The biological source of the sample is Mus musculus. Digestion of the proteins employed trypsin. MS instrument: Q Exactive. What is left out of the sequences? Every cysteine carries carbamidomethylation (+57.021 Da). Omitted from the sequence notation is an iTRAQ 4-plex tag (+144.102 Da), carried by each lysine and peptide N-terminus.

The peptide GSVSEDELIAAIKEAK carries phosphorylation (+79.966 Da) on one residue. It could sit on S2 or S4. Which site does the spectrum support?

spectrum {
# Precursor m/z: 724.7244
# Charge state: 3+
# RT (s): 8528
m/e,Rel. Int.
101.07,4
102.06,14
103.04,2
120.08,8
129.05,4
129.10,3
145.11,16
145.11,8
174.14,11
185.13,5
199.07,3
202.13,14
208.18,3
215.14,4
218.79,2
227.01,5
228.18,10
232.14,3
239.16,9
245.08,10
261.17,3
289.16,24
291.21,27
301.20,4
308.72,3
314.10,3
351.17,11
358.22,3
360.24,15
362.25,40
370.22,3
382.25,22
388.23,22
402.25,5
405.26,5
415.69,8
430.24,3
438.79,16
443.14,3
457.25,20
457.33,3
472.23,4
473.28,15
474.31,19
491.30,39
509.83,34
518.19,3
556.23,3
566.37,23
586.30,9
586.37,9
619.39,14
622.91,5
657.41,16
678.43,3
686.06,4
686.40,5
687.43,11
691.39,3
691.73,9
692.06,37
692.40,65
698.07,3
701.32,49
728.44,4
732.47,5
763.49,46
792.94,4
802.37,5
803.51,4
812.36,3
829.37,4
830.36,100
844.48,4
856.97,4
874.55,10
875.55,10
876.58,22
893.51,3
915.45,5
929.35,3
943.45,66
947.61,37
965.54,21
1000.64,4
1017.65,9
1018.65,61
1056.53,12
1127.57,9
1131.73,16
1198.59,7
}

S4 fits b(2) at 289.16 and b(3) at 388.23; the alternative, S2, fails to. Answer: S4 (GSVS[+79.9663]EDELIAAIKEAK).

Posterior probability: 99%
Labelled peaks:
| m/z | ion |
|---|---|
| 291.21 | y(1) |
| 362.25 | y(2) |
| 491.30 | y(3) |
| 763.49 | y(4) |
| 382.25 | y(4)²⁺ |
| 876.58 | y(5) |
| 438.79 | y(5)²⁺ |
| 947.61 | y(6) |
| 474.31 | y(6)²⁺ |
| 1018.65 | y(7) |
| 509.83 | y(7)²⁺ |
| 1131.73 | y(8) |
| 566.37 | y(8)²⁺ |
| 622.91 | y(9)²⁺ |
| 687.43 | y(10)²⁺ |
| 202.13 | b(1) |
| 289.16 | b(2) |
| 388.23 | b(3) |
| 473.28 | y(3)-H2O |
| 1000.64 | y(7)-H2O |
| 678.43 | y(10)-H2O²⁺ |
| 893.51 | y(14)-H3PO4²⁺ |
| 370.22 | b(3)-H2O |
| 457.25 | b(4)-H3PO4 |
| 586.30 | b(5)-H3PO4 |
| 701.32 | b(6)-H3PO4 |
| 830.36 | b(7)-H3PO4 |
| 943.45 | b(8)-H3PO4 |
| 1056.53 | b(9)-H3PO4 |
| 1127.57 | b(10)-H3PO4 |
| 856.97 | b(14)-H3PO4²⁺ |
| 174.14 | a(1) |
| 261.17 | a(2) |
| 360.24 | a(3) |
| 692.06 | precursor-H3PO4³⁺ |
| 185.13 | internal-IA |
| 245.08 | internal-ED |
| 402.25 | internal-KE |
| 457.33 | internal-AIK |
| 586.37 | internal-AIKE |
| 102.06 | immonium E |
| 145.11 | intact tag |
| 692.40 | precursor-H3PO4³⁺ M+1 |